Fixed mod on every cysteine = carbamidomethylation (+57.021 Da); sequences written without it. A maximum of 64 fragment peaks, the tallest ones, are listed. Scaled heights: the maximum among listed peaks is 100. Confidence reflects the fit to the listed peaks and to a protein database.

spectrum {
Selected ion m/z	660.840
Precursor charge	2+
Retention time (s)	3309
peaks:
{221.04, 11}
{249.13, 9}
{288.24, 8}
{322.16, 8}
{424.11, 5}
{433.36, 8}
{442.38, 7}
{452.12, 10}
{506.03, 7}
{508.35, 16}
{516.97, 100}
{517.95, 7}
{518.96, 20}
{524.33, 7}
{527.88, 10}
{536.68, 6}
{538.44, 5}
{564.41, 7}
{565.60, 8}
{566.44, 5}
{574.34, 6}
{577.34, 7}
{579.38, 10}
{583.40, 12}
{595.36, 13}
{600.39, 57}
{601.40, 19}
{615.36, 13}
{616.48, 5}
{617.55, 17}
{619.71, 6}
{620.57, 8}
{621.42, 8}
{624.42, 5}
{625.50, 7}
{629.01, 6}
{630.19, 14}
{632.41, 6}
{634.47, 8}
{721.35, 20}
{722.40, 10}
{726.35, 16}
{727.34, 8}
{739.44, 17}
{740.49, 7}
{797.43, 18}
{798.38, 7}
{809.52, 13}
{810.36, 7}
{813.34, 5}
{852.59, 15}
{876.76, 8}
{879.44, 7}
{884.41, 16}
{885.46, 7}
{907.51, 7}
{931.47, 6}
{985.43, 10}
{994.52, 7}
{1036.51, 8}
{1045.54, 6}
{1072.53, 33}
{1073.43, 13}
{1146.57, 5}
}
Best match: [+42.0106]-MDYLRPINTR
Confidence in the match: 99%
Modified residues: acetylation on the N-terminus; Chemical formula: C57H93N17O17S; Calculated mass: 1319.6656 Da; Matched intensity: 38%; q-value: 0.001; Protein: Present in the outer mitochondrial membrane proteome 31 (TCDM_06364, V5AWV4); Protein positions: 1-10; Measured neutral mass: 1319.665 Da
Fragment assignments:
mz,ion
424.11,a(3)
452.12,b(3)
516.97,y(8)^2
583.40,y(5)-NH3
600.39,y(5)
601.40,y(5)+i
721.35,b(5)
722.40,b(5)+i
739.44,y(6)-NH3
740.49,y(6)-NH3+i
852.59,y(7)-NH3
931.47,b(7)
1045.54,b(8)
1146.57,b(9)

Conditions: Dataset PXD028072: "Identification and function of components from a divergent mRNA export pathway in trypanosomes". Sample source (organism): Trypanosoma cruzi Dm28c. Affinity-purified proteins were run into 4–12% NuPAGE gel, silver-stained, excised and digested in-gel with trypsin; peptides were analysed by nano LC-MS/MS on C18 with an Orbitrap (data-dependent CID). Conditions of this sample: strain: Dm28c; genotype: wild type. Digestion enzyme: trypsin. Acquisition instrument: LTQ Orbitrap XL ETD. Expect fragment mass errors of up to 0.5 m/z.